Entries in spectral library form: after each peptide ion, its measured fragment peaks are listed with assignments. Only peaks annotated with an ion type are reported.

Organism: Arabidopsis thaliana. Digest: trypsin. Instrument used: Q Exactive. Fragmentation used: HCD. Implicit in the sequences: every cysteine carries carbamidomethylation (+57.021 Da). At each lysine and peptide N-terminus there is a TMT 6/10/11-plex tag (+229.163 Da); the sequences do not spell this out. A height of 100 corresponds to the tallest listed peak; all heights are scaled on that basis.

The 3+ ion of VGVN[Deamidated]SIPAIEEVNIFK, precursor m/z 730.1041
120.083|23 Imm-F
141.104|20 internal PA-CO
169.099|45 internal PA
214.122|7 internal VN
230.173|56 intact tag
241.086|6 internal EE-H2O
243.138|14 internal IE
259.096|16 internal EE
282.186|21 internal IPA
354.169|6 internal IEE-H2O
372.181|5 internal IEE
376.280|78 y1
411.230|25 internal PAIE
523.352|100 y2
540.274|11 internal PAIEE
600.362|30 b4
636.440|21 y3
659.404|8 a5
669.386|19 b5-H2O
670.380|8 b5-NH3
687.396|60 b5
750.480|30 y4
772.482|32 a6
782.470|10 b6-H2O
783.466|11 b6-NH3
800.479|87 b6
968.579|31 b8
969.581|35 b8 M+1
1081.648|6 b9
Confidence in the match: 95%

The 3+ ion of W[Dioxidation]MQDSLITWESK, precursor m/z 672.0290
159.094|72 Imm-W
187.148|4 internal IT-CO
215.142|9 internal IT
216.104|4 internal QD-CO
230.174|57 intact tag
244.094|6 internal QD
260.143|22 internal TW-CO
288.138|14 internal TW
375.140|5 internal MQD
376.281|45 y1
381.210|6 y4-NH3++
445.304|4 y2-H2O
448.246|49 b1
463.315|100 y2
561.278|5 b2-H2O
574.349|17 y3-H2O
579.289|20 b2
592.360|85 y3
679.360|4 a3
707.349|13 b3
778.441|39 y4
822.377|55 b4
879.494|38 y5
881.416|7 a5
891.401|41 b5-H2O
909.411|78 b5
992.571|6 y6
994.501|24 a6
1004.488|11 b6-H2O
1022.496|57 b6
1135.582|12 b7
1218.622|11 b8-H2O
Confidence in the match: 90%